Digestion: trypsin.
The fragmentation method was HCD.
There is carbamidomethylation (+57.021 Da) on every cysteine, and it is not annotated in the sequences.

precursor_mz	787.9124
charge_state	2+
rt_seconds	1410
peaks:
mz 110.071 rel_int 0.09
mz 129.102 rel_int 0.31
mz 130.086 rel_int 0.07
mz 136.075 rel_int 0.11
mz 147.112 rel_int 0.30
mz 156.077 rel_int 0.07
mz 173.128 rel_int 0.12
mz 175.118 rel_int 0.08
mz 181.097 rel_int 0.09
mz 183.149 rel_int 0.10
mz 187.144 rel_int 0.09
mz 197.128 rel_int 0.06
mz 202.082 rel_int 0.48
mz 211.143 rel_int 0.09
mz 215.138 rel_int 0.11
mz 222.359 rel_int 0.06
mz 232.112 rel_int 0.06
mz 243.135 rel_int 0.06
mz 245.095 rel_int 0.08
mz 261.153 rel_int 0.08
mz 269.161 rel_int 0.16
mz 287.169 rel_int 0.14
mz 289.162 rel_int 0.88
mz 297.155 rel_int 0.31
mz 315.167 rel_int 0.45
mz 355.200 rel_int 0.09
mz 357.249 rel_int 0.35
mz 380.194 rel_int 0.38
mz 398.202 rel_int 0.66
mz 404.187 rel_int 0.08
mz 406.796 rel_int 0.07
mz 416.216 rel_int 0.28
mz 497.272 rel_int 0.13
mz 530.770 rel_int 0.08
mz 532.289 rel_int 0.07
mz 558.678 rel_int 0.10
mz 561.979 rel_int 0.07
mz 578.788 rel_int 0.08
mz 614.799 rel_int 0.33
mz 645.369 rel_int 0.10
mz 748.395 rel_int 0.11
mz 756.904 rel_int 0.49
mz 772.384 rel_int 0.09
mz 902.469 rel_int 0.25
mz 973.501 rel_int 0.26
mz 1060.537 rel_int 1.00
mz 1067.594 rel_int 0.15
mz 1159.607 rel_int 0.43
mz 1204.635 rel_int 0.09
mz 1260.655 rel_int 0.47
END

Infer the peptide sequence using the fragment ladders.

From precursor m/z 787.9124 and charge 2+, the neutral mass comes to 1573.810 Da.

y ladder (C-terminus first), start = water + proton (19.018):
y1 175.118: +156.100 = R
y2 289.162: +114.044 = N
y3 404.187: +115.025 = D
y4 532.289: +128.102 = K
y5 645.369: +113.080 = L/I
y7 902.469: +257.100 = maybe A + W, or C(+57.02) + P, or E + Q; order not shown
y8 973.501: +71.032 = A
y9 1060.537: +87.036 = S
y10 1159.607: +99.070 = V
y11 1260.655: +101.048 = T
Last y -> MH+ (whole peptide): 314.16 = maybe K + W; order not shown

Here is the b series, read from the N-terminus and starting from a proton (1.007):
b2 202.082: +201.075 = maybe N + S; order not shown
b3 315.167: +113.085 = L/I
b4 416.216: +101.049 = T

From these steps alone: [201.075]LTVSA[257.100]LKDNR. Mass does not tell L from I, so L stands for either.

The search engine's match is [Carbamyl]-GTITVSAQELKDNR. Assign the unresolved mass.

[Carbamyl]-GT weighs 201.075, for the gap of 201.075.
QE weighs 257.101, for the gap of 257.100.
Whole peptide: calculated 1573.806 Da, measured 1573.810.

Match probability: 99%
Fragment ions:
- y9, 1060.537
- y2, 289.162
- b4-H2O, 398.202
- b2, 202.082
- y11, 1260.655
- b3, 315.167
- y10, 1159.607
- b3-H2O, 297.155
- b4, 416.216
- y8, 973.501
- y7, 902.469
- a3, 287.169
- b5-H2O, 497.272
- internal TI, 215.138
- y5, 645.369
- internal TI-CO, 187.144
- y3, 404.187
- y1, 175.118
- y9++, 530.770
- y4, 532.289
- internal TI-H2O, 197.128
- internal EL, 243.135